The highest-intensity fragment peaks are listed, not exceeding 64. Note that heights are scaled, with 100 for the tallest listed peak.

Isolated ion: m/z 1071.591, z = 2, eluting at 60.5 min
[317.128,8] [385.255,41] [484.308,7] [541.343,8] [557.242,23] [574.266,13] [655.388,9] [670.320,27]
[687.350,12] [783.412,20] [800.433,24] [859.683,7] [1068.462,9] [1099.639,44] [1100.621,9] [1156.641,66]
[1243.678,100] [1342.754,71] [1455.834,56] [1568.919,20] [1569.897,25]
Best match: NMASGLLLVSGPFSLNGVPLR
P(correct): 99%
Runners-up: nothing close
Modifications: none
Chemical formula: C96H160N26O27S
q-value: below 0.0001
Precursor neutral mass: 2141.167 Da
Stretches of unproven order: N1-A3, S4-L6, P12-L15, G17-V18, P19-R21
Fragment matches: 317.128 = b3, 385.255 = y3, 541.343 = y5, 557.242 = b6-NH3, 574.266 = b6, 655.388 = y6, 670.320 = b7-NH3, 687.350 = b7, 783.412 = b8-NH3, 800.433 = b8, 1099.639 = y10, 1156.641 = y11, 1243.678 = y12, 1342.754 = y13, 1455.834 = y14, 1568.919 = y15

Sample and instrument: The sample derives from Nezara viridula. Recorded for this sample: material: salivary glands; sex and stage: mature female; extract: soluble protein extract, trypsin digest. Proteins were cut into peptides with trypsin. Recorded on Q Exactive Plus.